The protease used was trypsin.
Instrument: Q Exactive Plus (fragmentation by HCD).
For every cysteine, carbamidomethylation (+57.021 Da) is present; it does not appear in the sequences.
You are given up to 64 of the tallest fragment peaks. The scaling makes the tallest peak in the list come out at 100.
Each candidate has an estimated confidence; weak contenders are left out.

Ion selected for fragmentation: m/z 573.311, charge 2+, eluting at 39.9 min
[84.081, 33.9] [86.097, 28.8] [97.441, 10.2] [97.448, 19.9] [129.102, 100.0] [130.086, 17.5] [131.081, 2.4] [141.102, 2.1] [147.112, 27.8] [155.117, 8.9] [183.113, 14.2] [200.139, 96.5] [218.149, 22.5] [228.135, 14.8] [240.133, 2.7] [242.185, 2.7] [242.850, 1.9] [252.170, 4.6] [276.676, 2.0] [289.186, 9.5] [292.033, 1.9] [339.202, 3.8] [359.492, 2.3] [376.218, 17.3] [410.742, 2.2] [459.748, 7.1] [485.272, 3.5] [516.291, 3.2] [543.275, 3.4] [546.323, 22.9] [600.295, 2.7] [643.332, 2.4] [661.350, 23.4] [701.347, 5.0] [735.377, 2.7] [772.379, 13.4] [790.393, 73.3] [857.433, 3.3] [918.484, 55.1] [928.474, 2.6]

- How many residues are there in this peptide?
  11 residues in total.

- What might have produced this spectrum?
  NLKEDGISAAK (near certain)

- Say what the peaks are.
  [(84.081, "Imm-K-NH3"), (86.097, "Imm-L/I"), (129.102, "y1-H2O"), (130.086, "y1-NH3"), (147.112, "y1"), (200.139, "a2"), (218.149, "y2"), (228.135, "b2"), (242.185, "internal LK"), (289.186, "y3"), (339.202, "b3-NH3"), (376.218, "y4"), (459.748, "y9 2+"), (485.272, "b4"), (516.291, "y10 2+"), (546.323, "y6"), (600.295, "b5"), (643.332, "y7-H2O"), (661.350, "y7"), (772.379, "y8-H2O"), (790.393, "y8"), (857.433, "b8"), (918.484, "y9"), (928.474, "b9")]

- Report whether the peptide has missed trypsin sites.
  1 in total, after K3.

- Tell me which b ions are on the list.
  b2, b4, b5, b8 and b9.